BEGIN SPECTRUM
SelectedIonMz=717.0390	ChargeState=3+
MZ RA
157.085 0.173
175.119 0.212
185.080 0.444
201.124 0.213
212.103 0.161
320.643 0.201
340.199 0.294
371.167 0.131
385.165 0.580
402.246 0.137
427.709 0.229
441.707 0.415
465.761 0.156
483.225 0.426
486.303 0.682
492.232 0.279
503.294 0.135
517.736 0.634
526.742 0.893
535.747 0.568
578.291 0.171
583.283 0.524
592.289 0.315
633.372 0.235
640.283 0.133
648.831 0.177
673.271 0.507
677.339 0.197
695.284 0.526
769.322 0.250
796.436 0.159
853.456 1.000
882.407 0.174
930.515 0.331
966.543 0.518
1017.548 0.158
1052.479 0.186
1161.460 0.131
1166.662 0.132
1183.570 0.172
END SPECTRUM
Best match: SRH(+57.02)SDELTSLLGYFPNKK 0.60; alternatively SRHSD(+57.02)ELTSLLGYFPNKK 0.05; alternatively something unlisted 0.35
Precursor neutral mass: 2148.095 Da
Peak assignments under the best match:
201.12: int SL
212.10: int PN
320.64: b5 2+
340.20: int PNK
385.17: b6 2+
441.71: b7 2+
483.23: b8-H2O 2+
486.30: y4
492.23: b8 2+
526.74: b9-H2O 2+
535.75: b9 2+
583.28: b10-H2O 2+
592.29: b10 2+
633.37: y5
640.28: b5
648.83: b11 2+
677.34: b12 2+
769.32: b6
796.44: y6
853.46: y7
882.41: b7
966.54: y8
1052.48: b9-H2O
1166.66: y10
1183.57: b10

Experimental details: Taxonomy: Homo sapiens. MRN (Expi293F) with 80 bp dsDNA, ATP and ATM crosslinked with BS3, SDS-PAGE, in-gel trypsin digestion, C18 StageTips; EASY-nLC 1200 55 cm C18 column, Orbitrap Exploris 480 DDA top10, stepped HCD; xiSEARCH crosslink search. Enzyme used for proteolysis: trypsin. Instrument used: Orbitrap Exploris 480. The peak lists were processed by MaxQuant, which moves fragments of known charge to their 1+ m/z.